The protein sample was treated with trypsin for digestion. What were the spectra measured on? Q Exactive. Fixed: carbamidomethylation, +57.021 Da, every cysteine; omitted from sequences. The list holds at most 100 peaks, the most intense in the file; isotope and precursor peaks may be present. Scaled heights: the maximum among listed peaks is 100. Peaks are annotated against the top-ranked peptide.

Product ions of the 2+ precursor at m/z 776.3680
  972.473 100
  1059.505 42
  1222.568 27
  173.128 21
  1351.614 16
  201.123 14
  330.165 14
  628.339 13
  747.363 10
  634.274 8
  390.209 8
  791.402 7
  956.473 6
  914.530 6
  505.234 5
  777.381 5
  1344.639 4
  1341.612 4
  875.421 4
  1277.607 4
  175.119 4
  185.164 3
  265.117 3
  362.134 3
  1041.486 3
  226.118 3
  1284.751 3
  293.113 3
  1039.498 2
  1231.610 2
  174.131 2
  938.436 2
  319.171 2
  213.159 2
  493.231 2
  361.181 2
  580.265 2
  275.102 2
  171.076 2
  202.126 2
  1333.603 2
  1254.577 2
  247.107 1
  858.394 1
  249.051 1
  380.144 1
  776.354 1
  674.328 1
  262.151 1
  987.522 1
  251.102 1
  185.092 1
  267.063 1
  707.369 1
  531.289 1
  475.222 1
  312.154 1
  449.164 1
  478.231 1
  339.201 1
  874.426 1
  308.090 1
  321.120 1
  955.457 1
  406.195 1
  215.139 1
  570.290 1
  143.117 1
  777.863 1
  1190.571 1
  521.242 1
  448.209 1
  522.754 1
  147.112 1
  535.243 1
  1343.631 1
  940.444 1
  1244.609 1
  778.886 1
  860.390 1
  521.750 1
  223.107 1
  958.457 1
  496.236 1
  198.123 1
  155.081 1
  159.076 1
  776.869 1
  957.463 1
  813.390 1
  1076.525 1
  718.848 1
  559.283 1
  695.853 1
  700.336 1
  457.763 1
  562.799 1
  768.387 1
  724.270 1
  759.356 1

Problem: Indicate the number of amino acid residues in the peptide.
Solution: 14 residues long.

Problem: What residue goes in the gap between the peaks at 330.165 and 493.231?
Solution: The difference is 163.066, which corresponds to tyrosine (Y), residue mass 163.063.

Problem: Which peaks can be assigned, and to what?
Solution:
175.119 → y1
262.151 → y2
319.171 → y3
390.209 → y4
505.234 → y5
634.274 → y6
747.363 → y7
875.421 → y8
972.473 → y9
1059.505 → y10
1222.568 → y11
1351.614 → y12
201.123 → b2
330.165 → b3
493.231 → b4
580.265 → b5
858.394 → y8-17
478.231 → y9-17^2
1041.486 → y10-18
1333.603 → y12-18
312.154 → b3-18
475.222 → b4-18
173.128 → a2
185.092 → int. SP
198.123 → int. PQ-28
223.107 → int. YS-28
226.118 → int. PQ
251.102 → int. YS
265.117 → int. EY-28
275.102 → int. EY-18
293.113 → int. EY
339.201 → int. PQL
362.134 → int. EYS-18
380.144 → int. EYS
406.195 → int. IEY
174.131 → a2 M+1
202.126 → b2 M+1

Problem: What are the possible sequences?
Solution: SIEYSPQLEDAGSR (secure)

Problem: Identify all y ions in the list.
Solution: y1, y2, y3, y4, y5, y6, y7, y8, y9, y10, y11 and y12.

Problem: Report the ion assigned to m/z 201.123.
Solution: m/z 201.123 is assigned as b2, that is, the first 2 residues (SI), charge 1+.

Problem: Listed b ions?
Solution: b2, b3, b4 and b5.